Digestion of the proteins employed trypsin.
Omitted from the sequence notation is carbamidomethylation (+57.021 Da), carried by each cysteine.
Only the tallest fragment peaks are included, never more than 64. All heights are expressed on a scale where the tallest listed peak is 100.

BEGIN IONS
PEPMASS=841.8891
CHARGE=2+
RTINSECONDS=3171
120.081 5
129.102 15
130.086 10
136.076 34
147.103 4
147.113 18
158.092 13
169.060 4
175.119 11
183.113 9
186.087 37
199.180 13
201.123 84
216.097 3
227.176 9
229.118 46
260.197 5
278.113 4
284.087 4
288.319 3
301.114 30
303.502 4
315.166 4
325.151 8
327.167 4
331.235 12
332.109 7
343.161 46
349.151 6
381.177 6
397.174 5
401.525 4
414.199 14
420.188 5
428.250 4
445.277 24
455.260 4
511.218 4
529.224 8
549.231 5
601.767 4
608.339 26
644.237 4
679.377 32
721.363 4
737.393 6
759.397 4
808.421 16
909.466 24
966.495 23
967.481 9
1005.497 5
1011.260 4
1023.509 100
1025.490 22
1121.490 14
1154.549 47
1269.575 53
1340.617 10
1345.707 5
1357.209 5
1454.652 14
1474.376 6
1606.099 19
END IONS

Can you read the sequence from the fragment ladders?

Taking the precursor at m/z 841.8891 with its charge of 2+, we get a neutral mass of 1681.764 Da.

y series from the C-terminal end, starting value H2O + H+ (19.018):
y1 147.113: +128.095 = K
y2 260.197: +113.084 = L/I
y3 331.235: +71.038 = A
y4 445.277: +114.042 = N
y5 608.339: +163.062 = Y
y6 679.377: +71.038 = A
y7 808.421: +129.044 = E
y8 909.466: +101.045 = T
y9 966.495: +57.029 = G
y10 1023.509: +57.014 = G
y11 1154.549: +131.040 = M
y12 1269.575: +115.026 = D
y13 1340.617: +71.042 = A
y14 1454.652: +114.035 = N
Step from the last y ion to MH+: 228.12 = a gap that fits D + L/I, or E + V (order open)

b ions, from the N-terminus, starting at a proton (1.007):
b2 229.118: +228.111 = a gap that fits D + L/I, or E + V, or M + P (order open)
b3 343.161: +114.043 = N
b4 414.199: +71.038 = A
b5 529.224: +115.025 = D

Partial sequence: (228.111 Da)NADMGGTEAYNALK. L stands for leucine or isoleucine, which have the same mass.

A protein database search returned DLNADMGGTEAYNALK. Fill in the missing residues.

DL accounts for the 228.111 gap (calc. 228.111).
Whole peptide: calculated 1681.762 Da, measured 1681.764.

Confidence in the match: 99%
Annotation: 129.102 y1-H2O; 130.086 y1-NH3; 136.076 imm. Y; 147.113 y1; 158.092 int(NA-CO); 186.087 int(NA); 201.123 a2; 216.097 int(GGT); 229.118 b2; 260.197 y2; 278.113 int(YN); 301.114 int(NAD); 315.166 a3; 325.151 b3-H2O; 331.235 y3; 343.161 b3; 349.151 int(AYN); 397.174 b4-NH3; 414.199 b4; 420.188 int(AYNA); 428.250 y4-NH3; 445.277 y4; 511.218 b5-H2O; 529.224 b5; 608.339 y5; 679.377 y6; 808.421 y7; 909.466 y8; 966.495 y9; 1005.497 y10-H2O; 1023.509 y10; 1154.549 y11; 1269.575 y12; 1340.617 y13; 1454.652 y14